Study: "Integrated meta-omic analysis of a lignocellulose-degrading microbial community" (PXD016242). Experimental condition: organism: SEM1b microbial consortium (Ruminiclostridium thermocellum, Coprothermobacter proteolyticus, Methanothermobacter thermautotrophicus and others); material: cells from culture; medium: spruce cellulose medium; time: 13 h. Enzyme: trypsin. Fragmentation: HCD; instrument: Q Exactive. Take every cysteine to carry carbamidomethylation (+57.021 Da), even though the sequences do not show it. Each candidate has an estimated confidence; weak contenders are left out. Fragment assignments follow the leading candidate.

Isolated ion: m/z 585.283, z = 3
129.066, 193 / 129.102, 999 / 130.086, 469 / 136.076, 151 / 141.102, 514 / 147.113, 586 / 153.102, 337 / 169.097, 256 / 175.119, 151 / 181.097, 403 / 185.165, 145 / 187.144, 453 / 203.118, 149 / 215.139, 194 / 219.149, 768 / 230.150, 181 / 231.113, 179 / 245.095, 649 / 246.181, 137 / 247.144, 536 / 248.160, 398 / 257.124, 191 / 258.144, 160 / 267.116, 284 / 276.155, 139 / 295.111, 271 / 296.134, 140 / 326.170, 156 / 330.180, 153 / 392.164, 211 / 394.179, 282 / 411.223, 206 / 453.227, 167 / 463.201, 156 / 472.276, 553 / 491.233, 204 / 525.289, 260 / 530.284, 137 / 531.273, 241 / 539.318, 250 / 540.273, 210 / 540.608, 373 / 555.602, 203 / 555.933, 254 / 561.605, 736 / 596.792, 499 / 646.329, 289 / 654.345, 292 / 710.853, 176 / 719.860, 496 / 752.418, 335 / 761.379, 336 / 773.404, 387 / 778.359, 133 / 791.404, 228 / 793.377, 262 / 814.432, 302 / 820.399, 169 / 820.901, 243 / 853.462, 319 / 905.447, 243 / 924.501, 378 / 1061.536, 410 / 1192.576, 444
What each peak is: y1+ +K 147.113; y2+ +T 248.160; y3+ +Y 411.223; y4+ +K 539.318; y5+ +D 654.345; y6+ +H 791.404; y7+ +N 905.447; y7++ 453.227; y9+ +GV 1061.536; y9++ 531.273; y10+ +M 1192.576; y10++ 596.792; y11++ +V 646.329; y12++ +F 719.860; y13++ +M(+15.99) 793.377; y14+++ +P 561.605; b2+ +AP 169.097; b4+ +M(+15.99)F 463.201; y1-H2O+ 129.102; y1-NH3+ 130.086; y2-H2O+ 230.150; y12-H2O++ 710.853; y13-CH4SO++ 761.379; a2+ 141.102; internal-PM(+15.99)F 392.164; internal-M(+15.99)FV 394.179; internal-PM(+15.99)FV 491.233; immonium Y 136.076
Likeliest peptide: APM(+15.99)FVMGVNHDKYTK [almost certain, 99%]
Modifications: oxidation on M3
Formula: C78H120N20O22S2
Backbone bonds with an ion: 13 of 14
Precursor neutral mass: 1752.827 Da
Peptide ends: one end was not made by the enzyme
Order taken from the database: G7-V8